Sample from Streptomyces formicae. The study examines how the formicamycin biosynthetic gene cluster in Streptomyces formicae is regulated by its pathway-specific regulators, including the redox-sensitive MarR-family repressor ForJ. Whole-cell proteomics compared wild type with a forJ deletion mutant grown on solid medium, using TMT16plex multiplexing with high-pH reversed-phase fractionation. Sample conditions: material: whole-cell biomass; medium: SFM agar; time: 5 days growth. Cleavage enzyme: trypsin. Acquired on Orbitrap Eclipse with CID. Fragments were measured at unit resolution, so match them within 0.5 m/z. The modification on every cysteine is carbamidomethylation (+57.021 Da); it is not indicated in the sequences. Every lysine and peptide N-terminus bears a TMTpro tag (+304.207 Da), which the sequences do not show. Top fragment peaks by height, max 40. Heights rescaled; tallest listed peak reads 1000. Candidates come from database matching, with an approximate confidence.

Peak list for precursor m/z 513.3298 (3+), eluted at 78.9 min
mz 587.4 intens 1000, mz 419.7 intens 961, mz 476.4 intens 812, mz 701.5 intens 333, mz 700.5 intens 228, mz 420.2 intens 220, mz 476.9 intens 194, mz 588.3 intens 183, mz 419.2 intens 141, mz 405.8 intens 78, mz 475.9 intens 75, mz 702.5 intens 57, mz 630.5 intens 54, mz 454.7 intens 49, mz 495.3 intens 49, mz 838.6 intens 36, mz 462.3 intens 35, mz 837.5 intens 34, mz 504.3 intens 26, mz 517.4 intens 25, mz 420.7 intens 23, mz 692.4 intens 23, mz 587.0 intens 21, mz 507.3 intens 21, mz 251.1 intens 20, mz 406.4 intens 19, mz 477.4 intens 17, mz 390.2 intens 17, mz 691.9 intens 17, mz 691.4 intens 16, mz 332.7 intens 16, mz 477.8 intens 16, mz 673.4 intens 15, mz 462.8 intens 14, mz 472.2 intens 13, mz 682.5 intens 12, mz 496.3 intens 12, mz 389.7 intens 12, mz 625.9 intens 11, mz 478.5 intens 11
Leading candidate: VLLAHLPTTLR
P(correct): 0.99
Theoretical neutral mass: 1536.9676 Da | Precursor error: -0.0 ppm | Explained intensity: 65% | Order not shown by the fragments: V1-L2, P7-R11
Ions assigned: 419.2 is y7(2+) | 420.2 is b5(2+) | 454.7 is y8(2+) | 476.4 is b6(2+) | 507.3 is prec-18(3+) | 517.4 is b2 | 587.4 is y5 | 588.3 is y5 isotope | 630.5 is b3 | 700.5 is y6 | 701.5 is b4 | 702.5 is b4 isotope | 837.5 is y7 | 838.6 is b5